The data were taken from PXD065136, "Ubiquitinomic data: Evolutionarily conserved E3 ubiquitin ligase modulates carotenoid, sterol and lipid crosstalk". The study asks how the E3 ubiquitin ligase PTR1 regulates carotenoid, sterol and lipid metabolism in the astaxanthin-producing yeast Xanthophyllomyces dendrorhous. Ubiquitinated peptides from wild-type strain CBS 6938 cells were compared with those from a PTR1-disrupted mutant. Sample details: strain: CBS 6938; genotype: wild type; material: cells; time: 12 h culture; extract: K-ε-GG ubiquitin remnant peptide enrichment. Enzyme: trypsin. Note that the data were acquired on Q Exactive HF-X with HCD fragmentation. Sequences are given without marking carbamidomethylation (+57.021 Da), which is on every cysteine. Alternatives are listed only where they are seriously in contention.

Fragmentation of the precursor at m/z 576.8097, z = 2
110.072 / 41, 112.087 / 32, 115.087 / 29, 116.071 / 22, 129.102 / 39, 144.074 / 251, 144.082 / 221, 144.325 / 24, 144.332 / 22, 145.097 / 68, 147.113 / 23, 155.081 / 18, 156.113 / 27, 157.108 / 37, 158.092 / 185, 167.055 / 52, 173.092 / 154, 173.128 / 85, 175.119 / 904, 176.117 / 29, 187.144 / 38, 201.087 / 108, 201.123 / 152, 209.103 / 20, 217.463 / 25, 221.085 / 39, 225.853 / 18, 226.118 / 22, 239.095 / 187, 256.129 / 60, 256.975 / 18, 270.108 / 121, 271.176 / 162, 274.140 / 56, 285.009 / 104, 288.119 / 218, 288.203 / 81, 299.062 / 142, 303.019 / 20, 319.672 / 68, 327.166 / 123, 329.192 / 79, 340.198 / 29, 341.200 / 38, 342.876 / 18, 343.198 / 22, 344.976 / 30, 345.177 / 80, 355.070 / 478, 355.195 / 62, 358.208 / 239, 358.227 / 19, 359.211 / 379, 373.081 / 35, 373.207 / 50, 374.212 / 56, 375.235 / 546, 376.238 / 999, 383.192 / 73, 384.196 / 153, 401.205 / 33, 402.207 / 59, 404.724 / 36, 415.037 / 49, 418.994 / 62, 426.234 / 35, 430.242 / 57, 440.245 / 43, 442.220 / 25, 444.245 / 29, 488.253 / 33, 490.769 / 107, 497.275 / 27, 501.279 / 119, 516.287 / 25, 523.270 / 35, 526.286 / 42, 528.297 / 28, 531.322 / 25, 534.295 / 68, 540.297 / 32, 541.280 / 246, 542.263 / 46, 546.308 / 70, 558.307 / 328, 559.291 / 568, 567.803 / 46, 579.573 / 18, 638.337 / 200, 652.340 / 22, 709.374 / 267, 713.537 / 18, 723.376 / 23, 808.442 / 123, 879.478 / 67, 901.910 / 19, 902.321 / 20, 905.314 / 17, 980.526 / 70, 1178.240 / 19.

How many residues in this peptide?
Number of residues: 12.

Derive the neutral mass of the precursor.
1151.605 Da, where the mass equals 2 times (m/z − 1.00728).

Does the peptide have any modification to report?
None.

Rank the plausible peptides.
- TATAVAHATPGR - 99%

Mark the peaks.
175.119: y1+; 329.192: y3+; 430.242: y4+; 501.279: y5+; 638.337: y6+; 319.672: y6++; 709.374: y7+; 355.195: y7++; 808.442: y8+; 404.724: y8++; 879.478: y9+; 440.245: y9++; 980.526: y10+; 490.769: y10++; 526.286: y11++; 173.092: b2+; 274.140: b3+; 345.177: b4+; 444.245: b5+; 652.340: b7+; 723.376: b8+; 157.108: y1-H2O+; 158.092: y1-NH3+; 155.081: b2-H2O+; 256.129: b3-H2O+; 327.166: b4-H2O+; 426.234: b5-H2O+; 497.275: b6-H2O+; 145.097: a2+; 567.803: parent-H2O++; 343.198: internal-ATAV; 110.072: Imm-H; 112.087: Imm-R-NH3

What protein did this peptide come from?
40s ribosomal protein s16 (A0A0F7SWQ1), residues 13 to 24.

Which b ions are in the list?
b2, b3, b4, b5, b7 and b8.